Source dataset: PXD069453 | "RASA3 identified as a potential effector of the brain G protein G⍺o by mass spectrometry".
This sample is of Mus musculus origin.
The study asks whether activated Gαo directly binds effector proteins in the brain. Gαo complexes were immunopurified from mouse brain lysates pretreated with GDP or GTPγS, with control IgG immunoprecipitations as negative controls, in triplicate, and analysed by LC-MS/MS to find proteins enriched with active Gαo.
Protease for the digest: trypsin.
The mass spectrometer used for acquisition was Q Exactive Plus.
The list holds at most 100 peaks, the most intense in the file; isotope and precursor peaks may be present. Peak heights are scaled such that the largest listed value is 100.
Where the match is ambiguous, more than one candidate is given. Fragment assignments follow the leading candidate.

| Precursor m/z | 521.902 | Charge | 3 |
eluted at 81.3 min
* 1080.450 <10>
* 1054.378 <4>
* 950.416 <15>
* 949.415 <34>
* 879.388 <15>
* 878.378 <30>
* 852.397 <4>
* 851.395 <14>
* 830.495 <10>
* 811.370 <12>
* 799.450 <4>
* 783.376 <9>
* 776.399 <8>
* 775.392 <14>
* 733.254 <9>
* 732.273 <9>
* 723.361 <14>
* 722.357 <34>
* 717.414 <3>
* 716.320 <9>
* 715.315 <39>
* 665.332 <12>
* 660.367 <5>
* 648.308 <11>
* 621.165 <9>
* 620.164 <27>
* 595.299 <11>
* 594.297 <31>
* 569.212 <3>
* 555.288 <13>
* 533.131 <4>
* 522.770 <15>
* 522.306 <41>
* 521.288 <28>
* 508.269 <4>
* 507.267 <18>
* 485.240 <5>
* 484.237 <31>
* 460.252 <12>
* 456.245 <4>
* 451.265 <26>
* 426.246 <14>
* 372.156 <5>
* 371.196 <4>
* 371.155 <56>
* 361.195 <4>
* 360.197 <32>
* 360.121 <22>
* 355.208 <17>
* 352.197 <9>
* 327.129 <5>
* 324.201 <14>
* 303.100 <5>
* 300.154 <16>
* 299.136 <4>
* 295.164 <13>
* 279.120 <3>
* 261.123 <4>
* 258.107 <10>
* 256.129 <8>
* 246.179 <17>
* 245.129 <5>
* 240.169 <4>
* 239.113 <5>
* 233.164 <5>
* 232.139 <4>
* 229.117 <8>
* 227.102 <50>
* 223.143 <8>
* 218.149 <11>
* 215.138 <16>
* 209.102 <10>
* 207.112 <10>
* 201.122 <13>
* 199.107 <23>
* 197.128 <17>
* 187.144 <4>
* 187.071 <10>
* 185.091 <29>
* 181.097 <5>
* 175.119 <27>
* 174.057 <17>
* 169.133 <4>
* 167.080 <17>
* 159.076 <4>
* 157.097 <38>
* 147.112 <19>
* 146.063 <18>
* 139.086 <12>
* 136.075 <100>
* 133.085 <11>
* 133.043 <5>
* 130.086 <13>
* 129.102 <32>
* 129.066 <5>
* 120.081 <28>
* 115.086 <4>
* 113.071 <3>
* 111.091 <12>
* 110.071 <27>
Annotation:
147.112 y_1 +K
218.149 y_2 +A
355.208 y_3 +H
426.246 y_4 +A
555.288 y_5 +E
715.315 y_6 +C(cam)
878.378 y_7 +Y
949.415 y_8 +A
1080.450 y_9 +M
185.091 b_2 +(ac)-AA
256.129 b_3 +A
371.155 b_4 +D
484.237 b_5 +L
129.102 y_1-H2O
130.086 y_1-NH3
201.122 y_2-NH3
167.080 b_2-H2O
157.097 a_2
456.245 a_5
258.107 AAD internal
300.154 ADL internal
110.071 Imm-H
133.043 Imm-C(cam)
136.075 Imm-Y
372.156 b_4 13C
485.240 b_5 13C
716.320 y_6 13C
879.388 y_7 13C
950.416 y_8 13C
Peptide matches: {"(ac)-AAADLMAYC(cam)EAHAK": 0.90}
Molecular formula: C66H102N18O22S2 | Theoretical neutral mass: 1562.6857 Da | Bond coverage: 12 of 13 | Protein's organism: Mus musculus | Neutral mass: 1562.684 Da | Order not fixed by the main ion series: A1-A2